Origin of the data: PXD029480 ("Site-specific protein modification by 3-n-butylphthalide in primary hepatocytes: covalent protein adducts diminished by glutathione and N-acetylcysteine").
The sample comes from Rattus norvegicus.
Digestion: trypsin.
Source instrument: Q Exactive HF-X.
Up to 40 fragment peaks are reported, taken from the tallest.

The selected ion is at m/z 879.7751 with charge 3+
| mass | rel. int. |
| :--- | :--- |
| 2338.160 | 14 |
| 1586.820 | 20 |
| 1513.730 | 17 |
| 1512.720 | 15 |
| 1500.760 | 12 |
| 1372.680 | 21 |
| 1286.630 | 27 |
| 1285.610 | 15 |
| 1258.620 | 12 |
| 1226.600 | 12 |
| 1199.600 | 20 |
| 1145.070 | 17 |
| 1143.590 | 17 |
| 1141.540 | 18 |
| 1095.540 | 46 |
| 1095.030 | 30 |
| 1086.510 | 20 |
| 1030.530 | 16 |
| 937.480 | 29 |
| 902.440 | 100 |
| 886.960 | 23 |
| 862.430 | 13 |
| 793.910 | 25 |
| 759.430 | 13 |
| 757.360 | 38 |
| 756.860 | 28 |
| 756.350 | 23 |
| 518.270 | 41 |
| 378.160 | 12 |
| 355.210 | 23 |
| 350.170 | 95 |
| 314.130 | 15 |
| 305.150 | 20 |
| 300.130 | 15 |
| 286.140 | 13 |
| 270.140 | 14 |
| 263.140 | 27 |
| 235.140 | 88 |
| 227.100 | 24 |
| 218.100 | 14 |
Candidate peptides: {"SVYVGEETSVTLNDLKPATDYHAK": 0.90}
PTMs: none
Molecular formula: C116H181N29O41
Monoisotopic mass: 2636.2970 Da
Mass error: +2.5 ppm
Explained intensity: 52%
Bonds covered: 11 of 23
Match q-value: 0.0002
Organism: Rattus norvegicus
Observed mass: 2636.303 Da
Residues whose order the peaks leave open: S1-Y3, G5-E7, S9-V10, T11-L12, D14-L15, P17-D20, H22-K24
Fragment assignments:
902.440  y8+
350.170  b3+
1095.540  y20++ M+1
518.270  y4+
1095.030  y20++
937.480  y17++
263.140  internal-VY
793.910  y14++
886.960  y16++
355.210  y3+
1372.680  y12+
1586.820  y14+
1086.510  y20-NH3++
1030.530  y9+
286.140  internal-VGE
1258.620  y11+